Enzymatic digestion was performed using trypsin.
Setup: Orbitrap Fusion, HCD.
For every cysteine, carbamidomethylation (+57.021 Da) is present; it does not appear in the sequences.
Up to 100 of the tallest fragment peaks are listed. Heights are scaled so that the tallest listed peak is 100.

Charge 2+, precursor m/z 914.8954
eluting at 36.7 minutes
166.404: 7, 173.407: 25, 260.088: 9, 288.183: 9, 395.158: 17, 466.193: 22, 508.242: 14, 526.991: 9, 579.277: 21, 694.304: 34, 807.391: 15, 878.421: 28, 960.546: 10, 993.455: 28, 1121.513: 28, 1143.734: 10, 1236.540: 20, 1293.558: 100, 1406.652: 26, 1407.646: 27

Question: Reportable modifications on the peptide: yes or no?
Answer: Nope.

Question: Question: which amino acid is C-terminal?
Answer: R, arginine.

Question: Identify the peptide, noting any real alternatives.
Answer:
* GSDYLGDQDAIDIMCR (very strong, 99%)

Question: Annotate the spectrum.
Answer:
m/z 1293.558: y11+
m/z 694.304: y5+
m/z 1121.513: y9+
m/z 993.455: y8+
m/z 878.421: y7+
m/z 1407.646: y12+ isotope
m/z 1406.652: y12+
m/z 466.193: y3+
m/z 579.277: y4+
m/z 1236.540: y10+
m/z 807.391: y6+
m/z 260.088: b3+

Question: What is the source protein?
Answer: Succinate dehydrogenase flavoprotein subunit (sdhA, A0A0D8FVX5), residues 74 to 89.

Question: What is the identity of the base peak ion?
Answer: m/z 1293.558 is y11+: the last 11 residues (GDQDAIDIMCR), charge 1+.

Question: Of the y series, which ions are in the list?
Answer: y3, y4, y5, y6, y7, y8, y9, y10, y11 and y12.

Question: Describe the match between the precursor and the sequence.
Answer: A theoretical m/z of 914.8957 puts the error at -0.3 ppm.